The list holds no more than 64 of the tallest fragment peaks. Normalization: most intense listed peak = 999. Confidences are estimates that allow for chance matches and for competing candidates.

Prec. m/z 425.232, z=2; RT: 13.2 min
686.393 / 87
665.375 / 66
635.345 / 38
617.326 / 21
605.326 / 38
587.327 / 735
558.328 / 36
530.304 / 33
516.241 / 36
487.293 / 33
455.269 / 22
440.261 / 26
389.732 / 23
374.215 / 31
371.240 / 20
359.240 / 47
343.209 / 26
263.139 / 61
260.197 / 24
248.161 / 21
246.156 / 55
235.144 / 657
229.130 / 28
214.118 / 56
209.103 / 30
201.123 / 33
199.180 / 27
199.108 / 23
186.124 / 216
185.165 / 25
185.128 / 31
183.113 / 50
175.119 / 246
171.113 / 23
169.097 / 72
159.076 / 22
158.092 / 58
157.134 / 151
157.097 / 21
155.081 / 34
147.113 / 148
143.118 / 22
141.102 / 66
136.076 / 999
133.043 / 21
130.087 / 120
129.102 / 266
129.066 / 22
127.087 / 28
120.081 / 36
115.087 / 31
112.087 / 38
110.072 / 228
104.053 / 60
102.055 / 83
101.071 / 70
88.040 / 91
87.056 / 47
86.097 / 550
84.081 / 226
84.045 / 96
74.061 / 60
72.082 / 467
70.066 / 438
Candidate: YVGGVQAR
ID confidence: confident, 99%
PTMs: none
Chemical formula: C37H60N12O11
Protein's organism: Myxococcus xanthus
Order not shown by the fragments: G4-V5
Marked peaks: 175.119 (y1); 246.156 (y2); 374.215 (y3); 530.304 (y5); 587.327 (y6); 686.393 (y7); 263.139 (b2); 158.092 (y1-NH3); 229.130 (y2-NH3); 455.269 (y4-H2O); 235.144 (a2); 129.102 (internal VG-CO); 157.097 (internal VG); 214.118 (internal VGG); 72.082 (imm. V); 84.045 (imm. Q-NH3); 101.071 (imm. Q); 112.087 (imm. R-NH3); 136.076 (imm. Y)

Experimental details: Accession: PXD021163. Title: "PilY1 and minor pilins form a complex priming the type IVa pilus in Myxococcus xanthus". Sample origin: Myxococcus xanthus DK 1622. Proteins were subjected to digestion with trypsin. The data come from Q Exactive.